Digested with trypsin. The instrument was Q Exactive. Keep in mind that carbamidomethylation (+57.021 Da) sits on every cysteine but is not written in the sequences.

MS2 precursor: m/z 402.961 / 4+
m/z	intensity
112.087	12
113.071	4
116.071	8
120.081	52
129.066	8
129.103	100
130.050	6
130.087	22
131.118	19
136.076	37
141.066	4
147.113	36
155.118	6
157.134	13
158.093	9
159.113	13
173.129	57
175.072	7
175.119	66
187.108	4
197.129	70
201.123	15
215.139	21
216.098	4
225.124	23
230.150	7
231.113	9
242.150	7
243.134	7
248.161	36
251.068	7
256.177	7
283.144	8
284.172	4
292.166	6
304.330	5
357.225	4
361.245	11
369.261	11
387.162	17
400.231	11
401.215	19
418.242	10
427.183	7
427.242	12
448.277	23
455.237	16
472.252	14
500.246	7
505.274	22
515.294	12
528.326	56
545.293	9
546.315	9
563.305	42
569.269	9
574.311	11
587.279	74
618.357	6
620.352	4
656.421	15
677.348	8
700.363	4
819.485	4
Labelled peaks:
112.087	immonium R-NH3
158.093	y1-NH3+
173.129	a2+
175.119	y1+
201.123	b2+
357.225	b3+
387.162	int(RDD)
401.215	y3+
455.237	y7++
472.252	b4+
500.246	int(LRDD)
569.269	b5-H2O+
587.279	b5+
677.348	y5-NH3+
700.363	b6+
Possible peptides:
* SLRDDISQHRPER [0.99]
Modified residues: none
Molecular formula: C65H109N25O23
Monoisotopic mass: 1607.8128 Da
Explained intensity: 28%
Bonds covered: 7 of 12
Measured neutral mass: 1607.815 Da